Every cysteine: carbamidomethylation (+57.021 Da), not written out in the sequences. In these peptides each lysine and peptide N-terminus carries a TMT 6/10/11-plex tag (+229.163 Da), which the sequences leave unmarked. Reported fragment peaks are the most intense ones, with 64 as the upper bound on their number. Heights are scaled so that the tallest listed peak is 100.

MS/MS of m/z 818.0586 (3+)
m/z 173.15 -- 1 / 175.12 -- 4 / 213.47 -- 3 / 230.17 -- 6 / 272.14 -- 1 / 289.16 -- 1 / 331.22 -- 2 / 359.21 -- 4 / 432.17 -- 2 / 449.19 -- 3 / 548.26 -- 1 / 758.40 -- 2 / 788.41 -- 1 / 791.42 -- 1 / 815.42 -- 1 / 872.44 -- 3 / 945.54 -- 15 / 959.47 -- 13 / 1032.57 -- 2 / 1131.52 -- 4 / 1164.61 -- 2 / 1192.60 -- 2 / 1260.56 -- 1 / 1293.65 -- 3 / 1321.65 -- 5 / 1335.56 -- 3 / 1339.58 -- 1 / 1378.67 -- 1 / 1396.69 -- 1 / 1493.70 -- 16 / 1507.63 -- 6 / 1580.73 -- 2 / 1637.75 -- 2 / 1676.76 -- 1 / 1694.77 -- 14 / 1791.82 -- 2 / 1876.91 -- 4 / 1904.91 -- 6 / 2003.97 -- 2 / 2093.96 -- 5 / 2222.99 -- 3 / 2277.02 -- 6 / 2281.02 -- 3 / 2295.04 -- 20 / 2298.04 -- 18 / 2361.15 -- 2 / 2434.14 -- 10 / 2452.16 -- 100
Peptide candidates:
* EGGKDSCEGDSGGPLVCNR (prob. 0.99)
PTMs: only the fixed ones
Monoisotopic mass: 2451.1524 Da
Precursor error: +0.6 ppm
Bond coverage: 15 of 18
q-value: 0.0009
Protein match: Kallikrein-13 (KLK13, Q9UKR3)
Residues the ladder does not order: G2-D5
Explained peaks: 175.12 -> y1; 289.16 -> y2; 449.19 -> y3; 548.26 -> y4; 758.40 -> y6; 815.42 -> y7; 872.44 -> y8; 959.47 -> y9; 1131.52 -> y11; 1260.56 -> y12; 1507.63 -> y14; 2093.96 -> y18; 359.21 -> b1; 945.54 -> b5; 1032.57 -> b6; 1192.60 -> b7; 1321.65 -> b8; 1378.67 -> b9; 1493.70 -> b10; 1580.73 -> b11; 1637.75 -> b12; 1694.77 -> b13; 1791.82 -> b14; 1904.91 -> b15; 2003.97 -> b16; 272.14 -> y2-NH3; 432.17 -> y3-NH3; 1676.76 -> b13-H2O; 331.22 -> a1; 1164.61 -> a7; 1293.65 -> a8; 1876.91 -> a15; 2452.16 -> precursor; 230.17 -> cleaved tag

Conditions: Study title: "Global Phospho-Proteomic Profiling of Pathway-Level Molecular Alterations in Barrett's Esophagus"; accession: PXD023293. Sample organism: Homo sapiens. Experimental condition: material: esophageal biopsy; multiplexed: Barrett's esophagus, paired adjacent normal and non-Barrett's control biopsies. Protein digestion was performed with trypsin. The spectra were recorded on Q Exactive HF-X. These are deconvoluted peaks, so an ion of higher charge, the precursor included, can appear at its 1+ m/z.